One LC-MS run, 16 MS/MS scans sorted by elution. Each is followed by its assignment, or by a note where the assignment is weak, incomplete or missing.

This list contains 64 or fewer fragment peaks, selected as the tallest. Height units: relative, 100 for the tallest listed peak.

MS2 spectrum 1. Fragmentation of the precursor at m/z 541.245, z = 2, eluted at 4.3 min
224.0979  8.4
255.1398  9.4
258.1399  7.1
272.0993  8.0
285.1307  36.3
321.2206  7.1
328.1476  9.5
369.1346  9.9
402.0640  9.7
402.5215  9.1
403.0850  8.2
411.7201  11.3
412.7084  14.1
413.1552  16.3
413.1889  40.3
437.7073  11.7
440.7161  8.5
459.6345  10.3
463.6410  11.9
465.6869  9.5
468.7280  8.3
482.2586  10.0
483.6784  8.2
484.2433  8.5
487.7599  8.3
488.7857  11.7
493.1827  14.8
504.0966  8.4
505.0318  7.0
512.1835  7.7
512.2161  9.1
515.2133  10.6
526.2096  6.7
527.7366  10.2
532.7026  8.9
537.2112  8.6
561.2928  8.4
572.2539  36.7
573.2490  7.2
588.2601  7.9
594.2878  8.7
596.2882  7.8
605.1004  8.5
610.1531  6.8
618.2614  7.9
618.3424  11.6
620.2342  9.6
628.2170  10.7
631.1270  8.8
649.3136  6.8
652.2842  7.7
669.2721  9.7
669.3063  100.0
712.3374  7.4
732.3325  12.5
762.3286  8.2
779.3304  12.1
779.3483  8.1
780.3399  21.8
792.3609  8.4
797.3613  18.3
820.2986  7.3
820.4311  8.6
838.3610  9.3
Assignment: FHQPHMER, probability 40%
Marked peaks:
285.1307 → b_2
413.1889 → b_3
572.2539 → y_4
652.2842 → y_5-NH3
669.3063 → y_5
779.3483 → y_6-H2O
780.3399 → y_6-NH3
797.3613 → y_6

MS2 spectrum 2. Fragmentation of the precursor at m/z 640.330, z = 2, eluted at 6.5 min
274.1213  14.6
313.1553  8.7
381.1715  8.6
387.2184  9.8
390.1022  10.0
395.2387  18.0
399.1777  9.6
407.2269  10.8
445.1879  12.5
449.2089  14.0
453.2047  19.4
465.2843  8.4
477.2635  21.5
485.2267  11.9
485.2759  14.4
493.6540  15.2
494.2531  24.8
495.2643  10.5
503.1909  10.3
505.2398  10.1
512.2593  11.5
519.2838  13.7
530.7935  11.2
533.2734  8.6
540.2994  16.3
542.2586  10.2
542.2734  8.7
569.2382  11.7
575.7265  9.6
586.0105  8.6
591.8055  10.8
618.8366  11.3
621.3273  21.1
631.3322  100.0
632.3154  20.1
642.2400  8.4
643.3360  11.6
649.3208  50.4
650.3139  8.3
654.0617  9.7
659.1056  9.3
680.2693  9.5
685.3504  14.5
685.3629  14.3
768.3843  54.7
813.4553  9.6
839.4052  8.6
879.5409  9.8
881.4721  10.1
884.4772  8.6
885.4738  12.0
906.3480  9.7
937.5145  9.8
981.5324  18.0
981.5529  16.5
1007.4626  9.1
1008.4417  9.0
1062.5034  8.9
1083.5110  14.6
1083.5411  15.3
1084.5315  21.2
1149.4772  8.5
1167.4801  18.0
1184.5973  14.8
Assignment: PVDSLHPGSATAK, probability 99%
PTMs: none | Share of listed intensity explained: 41%
Marked peaks:
381.1715 → b_4-H2O
399.1777 → b_4
453.2047 → int. DSLH
477.2635 → y_5
485.2267 → int. PGSATA
494.2531 → b_5-H2O
512.2593 → b_5
533.2734 → y_11-H2O²⁺
542.2734 → y_11²⁺
591.8055 → y_12²⁺
621.3273 → a_6
631.3322 → y_7
649.3208 → b_6
768.3843 → y_8
881.4721 → y_9
1062.5034 → b_11
1083.5411 → y_11

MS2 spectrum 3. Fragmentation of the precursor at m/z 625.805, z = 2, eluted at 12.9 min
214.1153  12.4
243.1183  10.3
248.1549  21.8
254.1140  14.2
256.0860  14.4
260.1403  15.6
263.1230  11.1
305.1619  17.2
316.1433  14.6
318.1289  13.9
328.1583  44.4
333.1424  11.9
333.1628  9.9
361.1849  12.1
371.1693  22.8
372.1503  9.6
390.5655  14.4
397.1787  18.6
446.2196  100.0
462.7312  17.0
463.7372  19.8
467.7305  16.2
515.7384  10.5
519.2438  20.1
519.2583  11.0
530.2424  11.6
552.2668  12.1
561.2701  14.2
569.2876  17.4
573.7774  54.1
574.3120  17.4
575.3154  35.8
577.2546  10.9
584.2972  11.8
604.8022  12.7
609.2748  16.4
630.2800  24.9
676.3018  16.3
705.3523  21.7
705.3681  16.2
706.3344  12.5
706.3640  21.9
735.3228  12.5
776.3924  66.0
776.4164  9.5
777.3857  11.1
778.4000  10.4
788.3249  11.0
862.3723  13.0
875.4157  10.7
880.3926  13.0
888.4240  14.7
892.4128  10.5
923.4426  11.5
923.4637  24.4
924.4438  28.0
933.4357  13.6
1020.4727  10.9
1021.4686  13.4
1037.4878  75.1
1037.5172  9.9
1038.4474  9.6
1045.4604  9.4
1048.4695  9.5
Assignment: NVNFAMKSET(-h2o)K, probability 70%; alternatively NVNFAMKSE(-h2o)TK, probability 10%; alternatively NVNFAMKS(-h2o)ETK, probability 5%
Marked peaks (best match):
214.1153 → b_2
328.1583 → b_3
361.1849 → int. VNF
446.2196 → y_4
519.2583 → y_9²⁺
574.3120 → y_5
705.3523 → y_6
776.3924 → y_7
875.4157 → b_8-NH3
892.4128 → b_8
923.4637 → y_8
1020.4727 → y_9-NH3
1021.4686 → b_9
1037.5172 → y_9

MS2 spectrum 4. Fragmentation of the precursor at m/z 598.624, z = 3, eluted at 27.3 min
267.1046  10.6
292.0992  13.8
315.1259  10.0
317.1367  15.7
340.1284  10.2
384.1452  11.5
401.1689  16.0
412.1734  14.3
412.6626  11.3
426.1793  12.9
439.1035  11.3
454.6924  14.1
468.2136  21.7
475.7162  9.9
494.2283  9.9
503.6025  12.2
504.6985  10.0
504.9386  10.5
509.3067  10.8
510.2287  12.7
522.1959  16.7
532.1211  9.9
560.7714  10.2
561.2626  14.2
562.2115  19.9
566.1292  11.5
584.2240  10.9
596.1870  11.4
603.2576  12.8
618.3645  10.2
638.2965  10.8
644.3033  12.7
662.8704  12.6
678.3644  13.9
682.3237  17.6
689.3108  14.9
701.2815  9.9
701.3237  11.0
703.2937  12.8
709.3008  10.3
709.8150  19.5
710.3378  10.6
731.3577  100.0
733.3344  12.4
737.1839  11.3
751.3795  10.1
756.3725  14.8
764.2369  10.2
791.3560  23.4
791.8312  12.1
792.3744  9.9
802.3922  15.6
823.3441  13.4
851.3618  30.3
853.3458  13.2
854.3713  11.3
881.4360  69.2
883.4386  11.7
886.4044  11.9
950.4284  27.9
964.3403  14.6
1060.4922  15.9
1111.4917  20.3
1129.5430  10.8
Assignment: not identified

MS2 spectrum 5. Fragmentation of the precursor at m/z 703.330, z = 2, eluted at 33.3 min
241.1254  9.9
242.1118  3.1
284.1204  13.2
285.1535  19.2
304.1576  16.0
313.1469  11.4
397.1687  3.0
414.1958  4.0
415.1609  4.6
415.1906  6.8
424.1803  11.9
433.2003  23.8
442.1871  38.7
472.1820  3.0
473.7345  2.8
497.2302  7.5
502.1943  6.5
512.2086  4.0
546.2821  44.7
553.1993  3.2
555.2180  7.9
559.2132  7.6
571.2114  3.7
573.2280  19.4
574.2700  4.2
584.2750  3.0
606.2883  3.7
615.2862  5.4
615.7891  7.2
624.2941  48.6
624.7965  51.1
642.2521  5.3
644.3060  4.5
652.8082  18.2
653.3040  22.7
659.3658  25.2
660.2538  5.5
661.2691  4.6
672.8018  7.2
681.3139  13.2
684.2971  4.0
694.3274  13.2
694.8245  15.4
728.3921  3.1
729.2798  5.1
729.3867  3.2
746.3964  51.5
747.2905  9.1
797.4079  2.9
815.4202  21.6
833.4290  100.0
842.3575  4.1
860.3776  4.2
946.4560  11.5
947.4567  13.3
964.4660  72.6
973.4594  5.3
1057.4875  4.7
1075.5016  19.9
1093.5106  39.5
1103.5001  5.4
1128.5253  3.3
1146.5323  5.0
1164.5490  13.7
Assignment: TGT(-h2o)AEMSSILEER, probability 50%; alternatively TGTAE(-h2o)MSSILEER, probability 30%; alternatively T(-h2o)GTAEMSSILEER, probability 5%
Marked peaks (best match):
242.1118 → b_3
284.1204 → int. T(-h2o)AE
285.1535 → a_4
304.1576 → y_2
313.1469 → b_4
414.1958 → a_5
415.1609 → int. T(-h2o)AEM
415.1906 → y_3-H2O
424.1803 → b_5-H2O
433.2003 → y_3
442.1871 → b_5
473.7345 → y_8-H2O²⁺
546.2821 → y_4
555.2180 → b_6-H2O
573.2280 → b_6
574.2700 → y_10-NH3²⁺
615.2862 → y_11-H2O²⁺
615.7891 → y_11-NH3²⁺
624.2941 → y_11²⁺
624.7965 → y_11²⁺ 13C
642.2521 → b_7-H2O
652.8082 → y_12²⁺
653.3040 → y_12²⁺ 13C
659.3658 → y_5
660.2538 → b_7
694.3274 → prec-H2O²⁺
694.8245 → prec-H2O²⁺ 13C
728.3921 → y_6-H2O
729.2798 → b_8-H2O
746.3964 → y_6
747.2905 → b_8
815.4202 → y_7-H2O
833.4290 → y_7
842.3575 → b_9-H2O
860.3776 → b_9
946.4560 → y_8-H2O
947.4567 → y_8-H2O 13C
964.4660 → y_8
973.4594 → b_10
1075.5016 → y_9-H2O
1093.5106 → y_9
1146.5323 → y_10-H2O
1164.5490 → y_10

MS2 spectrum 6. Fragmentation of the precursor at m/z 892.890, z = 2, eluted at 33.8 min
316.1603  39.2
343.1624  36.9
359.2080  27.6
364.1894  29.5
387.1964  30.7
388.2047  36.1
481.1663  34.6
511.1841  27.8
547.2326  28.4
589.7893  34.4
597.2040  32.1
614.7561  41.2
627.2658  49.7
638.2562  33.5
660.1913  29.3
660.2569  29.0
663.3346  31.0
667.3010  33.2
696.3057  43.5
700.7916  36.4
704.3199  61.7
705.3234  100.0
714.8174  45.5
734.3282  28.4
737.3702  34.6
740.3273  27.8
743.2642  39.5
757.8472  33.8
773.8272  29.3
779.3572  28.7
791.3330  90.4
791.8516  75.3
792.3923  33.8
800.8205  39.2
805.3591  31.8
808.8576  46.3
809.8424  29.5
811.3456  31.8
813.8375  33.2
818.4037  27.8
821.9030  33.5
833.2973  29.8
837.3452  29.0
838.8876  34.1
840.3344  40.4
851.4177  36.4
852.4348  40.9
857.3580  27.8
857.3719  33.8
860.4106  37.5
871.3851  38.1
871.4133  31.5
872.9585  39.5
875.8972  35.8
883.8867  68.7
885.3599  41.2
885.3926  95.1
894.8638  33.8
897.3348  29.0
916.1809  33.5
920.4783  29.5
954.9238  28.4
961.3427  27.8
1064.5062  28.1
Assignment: APFAC(cam)YEEIQSQADR, probability 55%
Marked peaks:
316.1603 → b_3
343.1624 → y_3-H2O
387.1964 → b_4
547.2326 → b_5
704.3199 → y_6
808.8576 → y_13²⁺
857.3719 → y_14²⁺
883.8867 → prec-H2O²⁺

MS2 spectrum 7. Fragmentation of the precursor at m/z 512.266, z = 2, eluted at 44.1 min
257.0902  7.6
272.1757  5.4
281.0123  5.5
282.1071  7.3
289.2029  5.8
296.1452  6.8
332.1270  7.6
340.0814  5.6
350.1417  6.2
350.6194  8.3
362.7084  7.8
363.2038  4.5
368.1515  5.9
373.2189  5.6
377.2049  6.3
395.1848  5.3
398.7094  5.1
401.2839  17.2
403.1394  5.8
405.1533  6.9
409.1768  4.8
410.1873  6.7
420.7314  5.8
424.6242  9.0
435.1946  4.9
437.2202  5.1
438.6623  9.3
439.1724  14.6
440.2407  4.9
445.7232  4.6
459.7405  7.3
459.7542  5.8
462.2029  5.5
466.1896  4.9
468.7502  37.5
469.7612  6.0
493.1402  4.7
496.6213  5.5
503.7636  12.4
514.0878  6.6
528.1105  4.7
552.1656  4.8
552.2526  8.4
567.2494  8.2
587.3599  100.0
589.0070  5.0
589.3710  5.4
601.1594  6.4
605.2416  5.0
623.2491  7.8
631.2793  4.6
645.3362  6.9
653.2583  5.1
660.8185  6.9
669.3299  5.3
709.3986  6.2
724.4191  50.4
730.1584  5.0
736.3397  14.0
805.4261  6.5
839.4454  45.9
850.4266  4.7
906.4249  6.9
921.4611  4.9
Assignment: SPDHWILR, probability 99%
PTMs: none | Share of listed intensity explained: 52% | Specificity: one end was not made by the enzyme
Marked peaks:
282.1071 → b_3-H2O
350.1417 → int. PDH
362.7084 → y_5²⁺
401.2839 → y_3
459.7542 → y_7-H2O²⁺
468.7502 → y_7²⁺
503.7636 → prec-NH3²⁺
552.2526 → int. DHWI
587.3599 → y_4
605.2416 → b_5-H2O
623.2491 → b_5
724.4191 → y_5
736.3397 → b_6
839.4454 → y_6

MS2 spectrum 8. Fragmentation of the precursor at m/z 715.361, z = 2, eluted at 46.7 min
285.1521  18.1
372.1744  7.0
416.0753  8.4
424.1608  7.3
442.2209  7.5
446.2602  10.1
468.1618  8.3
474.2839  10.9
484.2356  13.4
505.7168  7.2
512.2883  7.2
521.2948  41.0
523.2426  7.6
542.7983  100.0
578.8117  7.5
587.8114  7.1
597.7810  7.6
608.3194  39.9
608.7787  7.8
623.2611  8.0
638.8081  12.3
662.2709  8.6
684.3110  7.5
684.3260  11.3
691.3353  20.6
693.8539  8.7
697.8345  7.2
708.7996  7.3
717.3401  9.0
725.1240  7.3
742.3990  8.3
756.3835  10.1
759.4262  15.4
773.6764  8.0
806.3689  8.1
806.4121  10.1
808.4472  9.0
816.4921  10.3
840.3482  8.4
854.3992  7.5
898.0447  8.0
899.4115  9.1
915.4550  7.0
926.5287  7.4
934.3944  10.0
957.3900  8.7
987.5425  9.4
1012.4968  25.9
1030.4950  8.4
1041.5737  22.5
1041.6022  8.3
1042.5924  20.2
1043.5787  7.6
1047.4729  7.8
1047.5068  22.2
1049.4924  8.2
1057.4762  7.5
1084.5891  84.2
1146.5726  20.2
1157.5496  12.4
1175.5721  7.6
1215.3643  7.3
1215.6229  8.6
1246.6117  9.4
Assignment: DVMPEVNKVLDK(carb), probability 25%; alternatively DVMPEVNK(carb)VLDK, probability 15%
Marked peaks (best match):
542.7983 → y_9²⁺
608.3194 → y_10²⁺
742.3990 → y_6-NH3
759.4262 → y_6
987.5425 → y_8
1012.4968 → b_9
1084.5891 → y_9
1215.6229 → y_10

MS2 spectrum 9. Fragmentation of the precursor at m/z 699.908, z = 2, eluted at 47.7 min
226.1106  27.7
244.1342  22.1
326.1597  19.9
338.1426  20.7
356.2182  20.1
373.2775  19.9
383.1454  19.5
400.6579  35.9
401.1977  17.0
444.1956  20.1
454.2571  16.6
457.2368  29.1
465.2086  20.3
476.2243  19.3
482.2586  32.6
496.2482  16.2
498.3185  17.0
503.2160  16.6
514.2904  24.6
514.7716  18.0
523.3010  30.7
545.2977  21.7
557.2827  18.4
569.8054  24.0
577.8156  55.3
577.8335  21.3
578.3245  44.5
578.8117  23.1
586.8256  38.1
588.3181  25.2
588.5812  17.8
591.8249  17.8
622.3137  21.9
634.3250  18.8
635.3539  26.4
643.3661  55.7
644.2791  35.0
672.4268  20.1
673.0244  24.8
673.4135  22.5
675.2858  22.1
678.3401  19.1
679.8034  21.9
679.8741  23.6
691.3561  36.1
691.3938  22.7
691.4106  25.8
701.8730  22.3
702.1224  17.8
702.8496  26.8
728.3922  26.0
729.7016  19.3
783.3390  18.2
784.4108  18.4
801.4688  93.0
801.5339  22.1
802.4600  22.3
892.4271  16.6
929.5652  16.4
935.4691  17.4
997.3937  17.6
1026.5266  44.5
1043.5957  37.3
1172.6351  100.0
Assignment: ILENKEGLELLK, probability 99%
PTMs: none | Share of listed intensity explained: 34% | Specificity: one end was not made by the enzyme
Marked peaks:
356.2182 → b_3
373.2775 → y_3
577.8156 → y_10-H2O²⁺
578.3245 → y_10-NH3²⁺
586.8256 → y_10²⁺
643.3661 → y_11²⁺
672.4268 → y_6
691.3938 → prec-NH3²⁺
784.4108 → b_7
801.4688 → y_7
929.5652 → y_8
1026.5266 → b_9
1043.5957 → y_9
1172.6351 → y_10

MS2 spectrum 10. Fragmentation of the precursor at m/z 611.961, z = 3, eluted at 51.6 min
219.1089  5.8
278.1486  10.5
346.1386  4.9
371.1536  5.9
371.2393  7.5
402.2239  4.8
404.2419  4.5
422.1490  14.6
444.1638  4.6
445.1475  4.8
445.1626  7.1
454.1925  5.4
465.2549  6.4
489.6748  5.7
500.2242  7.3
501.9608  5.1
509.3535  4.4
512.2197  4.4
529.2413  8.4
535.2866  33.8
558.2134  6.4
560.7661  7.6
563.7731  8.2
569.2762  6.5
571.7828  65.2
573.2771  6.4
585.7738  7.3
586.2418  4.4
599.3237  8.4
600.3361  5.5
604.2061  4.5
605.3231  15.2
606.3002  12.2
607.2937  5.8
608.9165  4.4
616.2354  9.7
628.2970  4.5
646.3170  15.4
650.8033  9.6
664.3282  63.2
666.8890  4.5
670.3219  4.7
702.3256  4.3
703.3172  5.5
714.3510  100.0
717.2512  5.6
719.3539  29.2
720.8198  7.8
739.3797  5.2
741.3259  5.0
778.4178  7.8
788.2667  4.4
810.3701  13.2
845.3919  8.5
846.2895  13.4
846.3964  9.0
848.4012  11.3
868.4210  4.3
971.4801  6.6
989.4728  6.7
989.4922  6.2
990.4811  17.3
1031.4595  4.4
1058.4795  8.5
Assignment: TIRPMDMET(-h2o)IEASVMK, probability 60%; alternatively TIRPMDME(-h2o)TIEASVMK, probability 30%
Marked peaks (best match):
278.1486 → y_2
371.2393 → b_3
500.2242 → int. RPMD
529.2413 → b_9²⁺
535.2866 → y_5
560.7661 → y_10²⁺
585.7738 → b_10²⁺
599.3237 → b_5
604.2061 → int. PMDME
606.3002 → prec-NH3³⁺
646.3170 → y_6-H2O
664.3282 → y_6
714.3510 → b_6
720.8198 → b_13-NH3²⁺
810.3701 → y_14²⁺
845.3919 → b_7
846.3964 → b_7 13C
971.4801 → y_9-H2O
989.4922 → y_9

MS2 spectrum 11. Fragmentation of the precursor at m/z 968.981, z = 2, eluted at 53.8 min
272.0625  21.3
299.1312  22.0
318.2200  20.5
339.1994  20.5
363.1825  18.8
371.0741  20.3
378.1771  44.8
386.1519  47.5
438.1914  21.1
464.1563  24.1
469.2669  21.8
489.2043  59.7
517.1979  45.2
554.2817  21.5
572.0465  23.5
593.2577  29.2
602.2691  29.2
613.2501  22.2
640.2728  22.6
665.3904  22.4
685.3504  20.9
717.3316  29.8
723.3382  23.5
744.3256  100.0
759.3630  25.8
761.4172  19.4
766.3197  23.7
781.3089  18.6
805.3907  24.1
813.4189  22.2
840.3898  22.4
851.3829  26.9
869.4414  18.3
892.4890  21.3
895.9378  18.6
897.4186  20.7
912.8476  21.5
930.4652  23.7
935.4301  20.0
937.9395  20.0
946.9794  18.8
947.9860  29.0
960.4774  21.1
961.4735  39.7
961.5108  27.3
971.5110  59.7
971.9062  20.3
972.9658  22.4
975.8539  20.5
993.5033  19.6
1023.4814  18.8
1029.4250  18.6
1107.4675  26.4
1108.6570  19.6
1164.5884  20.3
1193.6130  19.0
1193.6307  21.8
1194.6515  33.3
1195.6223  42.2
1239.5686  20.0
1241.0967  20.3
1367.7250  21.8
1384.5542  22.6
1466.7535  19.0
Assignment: not identified

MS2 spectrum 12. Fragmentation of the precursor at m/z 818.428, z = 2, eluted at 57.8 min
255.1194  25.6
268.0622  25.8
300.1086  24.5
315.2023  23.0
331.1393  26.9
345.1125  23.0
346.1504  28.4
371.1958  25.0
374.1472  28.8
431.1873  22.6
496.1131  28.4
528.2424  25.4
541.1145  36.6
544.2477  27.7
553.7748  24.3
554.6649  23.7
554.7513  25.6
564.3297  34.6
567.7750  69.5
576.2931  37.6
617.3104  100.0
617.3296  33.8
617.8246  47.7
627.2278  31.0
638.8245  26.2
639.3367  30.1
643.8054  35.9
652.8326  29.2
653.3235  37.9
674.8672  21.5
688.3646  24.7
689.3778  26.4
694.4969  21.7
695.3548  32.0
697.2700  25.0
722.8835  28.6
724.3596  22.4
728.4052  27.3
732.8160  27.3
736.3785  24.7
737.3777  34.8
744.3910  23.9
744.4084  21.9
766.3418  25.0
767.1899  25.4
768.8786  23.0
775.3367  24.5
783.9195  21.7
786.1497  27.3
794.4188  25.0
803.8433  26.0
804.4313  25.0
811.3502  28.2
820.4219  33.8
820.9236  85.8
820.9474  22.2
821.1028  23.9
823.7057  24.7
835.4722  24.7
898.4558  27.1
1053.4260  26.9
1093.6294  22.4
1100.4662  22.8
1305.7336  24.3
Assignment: not identified

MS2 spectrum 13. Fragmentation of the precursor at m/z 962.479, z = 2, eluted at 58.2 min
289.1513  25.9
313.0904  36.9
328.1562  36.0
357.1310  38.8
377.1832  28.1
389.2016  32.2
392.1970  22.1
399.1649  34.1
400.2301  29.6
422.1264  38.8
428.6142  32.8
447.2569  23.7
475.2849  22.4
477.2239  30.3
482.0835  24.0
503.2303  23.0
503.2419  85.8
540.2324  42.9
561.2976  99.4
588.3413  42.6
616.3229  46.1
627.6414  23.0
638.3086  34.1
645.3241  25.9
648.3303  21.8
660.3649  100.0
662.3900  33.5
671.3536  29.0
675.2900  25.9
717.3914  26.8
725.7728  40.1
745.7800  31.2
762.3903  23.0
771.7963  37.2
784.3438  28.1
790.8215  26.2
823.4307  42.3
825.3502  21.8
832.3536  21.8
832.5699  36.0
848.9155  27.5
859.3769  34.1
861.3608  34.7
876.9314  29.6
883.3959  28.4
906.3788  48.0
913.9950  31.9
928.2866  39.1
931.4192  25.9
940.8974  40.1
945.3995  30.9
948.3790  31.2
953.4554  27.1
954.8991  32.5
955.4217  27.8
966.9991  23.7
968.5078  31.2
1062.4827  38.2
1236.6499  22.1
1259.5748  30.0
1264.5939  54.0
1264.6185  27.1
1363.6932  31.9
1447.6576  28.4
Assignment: GGAVYLVYDQELLGPSDK, probability 75%
Marked peaks:
447.2569 → int. AVYL
475.2849 → int. VYLV
503.2419 → y_5
561.2976 → b_6
616.3229 → y_6
660.3649 → b_7
823.4307 → b_8
1264.5939 → y_11

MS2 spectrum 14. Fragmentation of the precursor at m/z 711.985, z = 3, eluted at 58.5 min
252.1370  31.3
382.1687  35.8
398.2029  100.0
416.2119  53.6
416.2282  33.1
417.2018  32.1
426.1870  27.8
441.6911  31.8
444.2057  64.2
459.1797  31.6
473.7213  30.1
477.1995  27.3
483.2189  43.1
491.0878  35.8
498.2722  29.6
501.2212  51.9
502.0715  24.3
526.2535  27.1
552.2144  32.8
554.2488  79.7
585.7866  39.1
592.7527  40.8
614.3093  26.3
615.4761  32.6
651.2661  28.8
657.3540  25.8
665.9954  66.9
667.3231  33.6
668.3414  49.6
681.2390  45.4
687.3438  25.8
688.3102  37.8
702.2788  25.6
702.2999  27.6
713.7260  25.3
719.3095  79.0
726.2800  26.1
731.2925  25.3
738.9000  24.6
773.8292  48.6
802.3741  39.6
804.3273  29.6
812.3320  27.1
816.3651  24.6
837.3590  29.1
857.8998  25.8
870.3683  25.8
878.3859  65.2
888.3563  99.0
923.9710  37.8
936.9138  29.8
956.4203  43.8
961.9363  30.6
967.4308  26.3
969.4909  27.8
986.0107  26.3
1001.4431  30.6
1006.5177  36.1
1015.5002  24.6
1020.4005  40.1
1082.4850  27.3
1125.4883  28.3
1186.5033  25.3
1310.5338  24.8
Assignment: EGSGIGAIDSNLDWSHNFTN, probability 90%
PTMs: none | Share of listed intensity explained: 29% | Specificity: one end was not made by the enzyme
Marked peaks:
416.2119 → a_5
426.1870 → b_5-H2O
444.2057 → b_5
477.1995 → y_4-H2O
483.2189 → b_6-H2O
501.2212 → b_6
554.2488 → b_7-H2O
667.3231 → b_8-H2O
702.2788 → y_6-NH3
719.3095 → y_6
837.3590 → y_15-NH3²⁺
888.3563 → y_7-NH3
1001.4431 → b_11
1020.4005 → y_8

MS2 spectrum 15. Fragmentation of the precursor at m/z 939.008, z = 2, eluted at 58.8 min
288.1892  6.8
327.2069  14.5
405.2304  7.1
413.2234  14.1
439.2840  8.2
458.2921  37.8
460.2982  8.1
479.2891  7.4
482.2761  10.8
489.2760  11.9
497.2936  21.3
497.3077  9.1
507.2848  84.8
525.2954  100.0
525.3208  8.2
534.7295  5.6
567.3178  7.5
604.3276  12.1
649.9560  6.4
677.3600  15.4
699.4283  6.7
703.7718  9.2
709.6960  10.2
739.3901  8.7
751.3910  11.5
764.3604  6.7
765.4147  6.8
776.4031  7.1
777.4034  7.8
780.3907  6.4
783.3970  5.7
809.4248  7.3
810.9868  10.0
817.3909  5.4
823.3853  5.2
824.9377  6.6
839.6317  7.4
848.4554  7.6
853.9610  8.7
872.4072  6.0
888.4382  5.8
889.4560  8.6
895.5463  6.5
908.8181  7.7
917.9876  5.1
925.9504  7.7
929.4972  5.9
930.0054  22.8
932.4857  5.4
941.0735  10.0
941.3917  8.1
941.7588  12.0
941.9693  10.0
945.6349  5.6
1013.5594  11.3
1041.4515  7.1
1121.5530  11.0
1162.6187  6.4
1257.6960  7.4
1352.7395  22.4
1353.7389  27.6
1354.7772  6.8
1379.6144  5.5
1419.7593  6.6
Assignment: no reliable match

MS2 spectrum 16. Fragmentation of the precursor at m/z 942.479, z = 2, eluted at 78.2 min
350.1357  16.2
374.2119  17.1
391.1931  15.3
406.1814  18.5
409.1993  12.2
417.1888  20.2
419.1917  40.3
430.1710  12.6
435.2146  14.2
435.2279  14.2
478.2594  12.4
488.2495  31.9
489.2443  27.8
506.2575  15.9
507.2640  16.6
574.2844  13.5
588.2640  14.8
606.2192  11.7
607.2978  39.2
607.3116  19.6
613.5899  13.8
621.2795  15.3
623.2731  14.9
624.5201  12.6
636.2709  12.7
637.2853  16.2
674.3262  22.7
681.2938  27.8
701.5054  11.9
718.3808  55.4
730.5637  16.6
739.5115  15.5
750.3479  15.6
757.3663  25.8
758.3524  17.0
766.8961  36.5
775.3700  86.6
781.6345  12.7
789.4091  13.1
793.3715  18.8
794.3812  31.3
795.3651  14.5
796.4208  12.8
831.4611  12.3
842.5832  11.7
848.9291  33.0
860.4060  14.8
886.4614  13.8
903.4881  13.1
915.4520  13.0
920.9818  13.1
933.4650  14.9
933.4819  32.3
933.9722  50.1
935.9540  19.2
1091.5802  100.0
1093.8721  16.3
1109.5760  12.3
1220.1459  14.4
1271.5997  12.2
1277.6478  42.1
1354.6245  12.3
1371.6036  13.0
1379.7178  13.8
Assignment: GIYTATWPYLNWIASK, probability 90%
PTMs: none | Share of listed intensity explained: 43% | Specificity: one end was not made by the enzyme
Marked peaks:
391.1931 → int. YLN
435.2279 → b_4
478.2594 → a_5
488.2495 → b_5-H2O
506.2575 → b_5
607.3116 → b_6
674.3262 → int. PYLNW
718.3808 → y_6
766.8961 → y_13-H2O²⁺
775.3700 → b_7-H2O
793.3715 → b_7
831.4611 → y_7
848.9291 → y_14-NH3²⁺
933.4819 → prec-H2O²⁺
933.9722 → prec-NH3²⁺
1091.5802 → y_9
1277.6478 → y_10

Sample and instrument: Washed sperm were sonicated in lysis buffer, and protein was quantified by BCA and digested with trypsin. Peptides were separated on a 25 cm C18 column with a nanoElute UHPLC and analysed label-free on a timsTOF Pro in PASEF mode. Proteolysis was carried out with trypsin. The instrument used was timsTOF Pro.